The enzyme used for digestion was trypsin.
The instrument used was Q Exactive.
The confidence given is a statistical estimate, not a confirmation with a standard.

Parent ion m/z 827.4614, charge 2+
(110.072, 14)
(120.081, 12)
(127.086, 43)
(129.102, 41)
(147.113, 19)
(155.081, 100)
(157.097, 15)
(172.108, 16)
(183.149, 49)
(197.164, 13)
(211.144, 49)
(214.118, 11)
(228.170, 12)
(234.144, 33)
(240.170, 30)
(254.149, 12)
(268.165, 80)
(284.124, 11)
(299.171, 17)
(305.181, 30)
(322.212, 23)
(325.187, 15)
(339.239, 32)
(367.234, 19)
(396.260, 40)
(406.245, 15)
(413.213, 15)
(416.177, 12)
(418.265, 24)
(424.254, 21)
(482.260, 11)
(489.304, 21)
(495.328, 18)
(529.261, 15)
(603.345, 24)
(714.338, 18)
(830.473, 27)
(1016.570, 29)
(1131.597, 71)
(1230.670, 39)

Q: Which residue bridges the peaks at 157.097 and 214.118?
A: The residue matching the gap of 57.021 is glycine (G), residue mass 57.021.

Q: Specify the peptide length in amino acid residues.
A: Number of residues: 17.

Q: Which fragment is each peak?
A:
mz,ion
129.102,a2
147.113,y1
157.097,b2
214.118,b3
234.144,y2
254.149,VGP internal
268.165,GPL internal
299.171,INA internal
305.181,y3
367.234,VGPL internal
396.260,a5
406.245,b5-18
413.213,NINA internal
416.177,DSVN internal
418.265,y4
424.254,b5
489.304,y5
603.345,y6
830.473,y8
1016.570,y10
1131.597,y11
1230.670,y12

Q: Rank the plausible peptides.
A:
* GVGPLVDSVNINALASK: almost certain

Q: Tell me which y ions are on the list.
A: y1, y2, y3, y4, y5, y6, y8, y10, y11 and y12.